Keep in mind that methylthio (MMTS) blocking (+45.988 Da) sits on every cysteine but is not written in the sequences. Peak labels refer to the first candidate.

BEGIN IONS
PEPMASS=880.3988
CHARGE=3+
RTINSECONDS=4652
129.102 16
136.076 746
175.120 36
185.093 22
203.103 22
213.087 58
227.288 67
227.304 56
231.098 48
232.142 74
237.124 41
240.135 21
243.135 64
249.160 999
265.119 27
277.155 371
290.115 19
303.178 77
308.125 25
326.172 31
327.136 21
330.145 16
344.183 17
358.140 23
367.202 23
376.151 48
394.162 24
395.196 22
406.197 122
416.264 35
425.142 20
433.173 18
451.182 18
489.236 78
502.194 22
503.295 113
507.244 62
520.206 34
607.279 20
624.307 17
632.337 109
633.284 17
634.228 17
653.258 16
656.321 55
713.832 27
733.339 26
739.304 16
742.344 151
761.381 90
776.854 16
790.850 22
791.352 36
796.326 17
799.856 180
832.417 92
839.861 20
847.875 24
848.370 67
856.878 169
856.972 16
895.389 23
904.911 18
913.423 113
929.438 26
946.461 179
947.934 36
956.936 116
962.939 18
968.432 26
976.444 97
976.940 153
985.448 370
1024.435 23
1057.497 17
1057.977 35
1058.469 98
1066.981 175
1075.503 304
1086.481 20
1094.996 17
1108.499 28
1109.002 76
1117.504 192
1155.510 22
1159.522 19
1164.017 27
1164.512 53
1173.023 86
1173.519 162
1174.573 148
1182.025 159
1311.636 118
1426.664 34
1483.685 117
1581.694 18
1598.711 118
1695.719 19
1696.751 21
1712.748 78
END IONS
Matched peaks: y1 +R at 175.12 | y2 +G at 232.14 | y3 +A at 303.18 | y4 +L at 416.26 | y5 +S at 503.30 | y6 +E at 632.34 | y7 +E at 761.38 | y8 +A at 832.42 | y9 +N at 946.46 | y10 +E at 1075.50 | y11 +V at 1174.57 | y12 +H at 1311.64 | y12++ at 656.32 | y13 +D at 1426.66 | y13++ at 713.83 | y14 +G at 1483.69 | y14++ at 742.34 | y15 +N[Deamidated] at 1598.71 | y15++ at 799.86 | y16 +N at 1712.75 | y16++ at 856.88 | y17++ +L at 913.42 | y18++ +S at 956.94 | y19++ +G at 985.45 | y20++ +Y at 1066.98 | y21++ +T at 1117.50 | y22++ +E at 1182.03 | b2 +YI at 277.16 | b3 +E at 406.20 | b4 +T at 507.24 | y9-NH3 at 929.44 | y10-H2O at 1057.50 | y10-NH3 at 1058.47 | y14-H2O++ at 733.34 | y15-NH3 at 1581.69 | y15-H2O++ at 790.85 | y15-NH3++ at 791.35 | y16-NH3 at 1695.72 | y16-H2O++ at 847.88 | y16-NH3++ at 848.37 | y17-NH3++ at 904.91 | y18-H2O++ at 947.93 | y19-H2O++ at 976.44 | y19-NH3++ at 976.94 | y20-H2O++ at 1057.98 | y21-H2O++ at 1108.50 | y22-H2O++ at 1173.02 | y22-NH3++ at 1173.52 | b4-H2O at 489.24 | b16-H2O++ at 895.39 | a2 at 249.16 | internal ET-CO at 203.10 | internal ET-H2O at 213.09 | internal ET at 231.10 | internal TY-CO at 237.12 | internal IE at 243.14 | internal TY at 265.12 | internal YGS-H2O at 290.12 | internal YGS at 308.13 | internal IET-H2O at 326.17 | internal IET at 344.18 | internal ETY-H2O at 376.15 | internal ETY at 394.16 | internal N[Deamidated]GDH at 425.14 | internal ETYG at 451.18 | Imm-Y at 136.08
Ranked matches: {"YIETYGSLNN[Deamidated]GDHVENAEESLAGR": "secure, 99%"}
Modified residues: deamidation on N10
Elemental formula: C111H167N31O44
Calculated mass: 2638.1783 Da
Cleavages seen: 22 of 23
Measured neutral mass: 2638.175 Da

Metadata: Species: Arabidopsis thaliana. Experimental condition: strain: Col-0; material: seedlings, 7-day-old; extract: streptavidin pull-down of biotinylated proteins, on-bead trypsin digest. Digest: trypsin. Spectra were recorded on Orbitrap Exploris 480 using HCD fragmentation.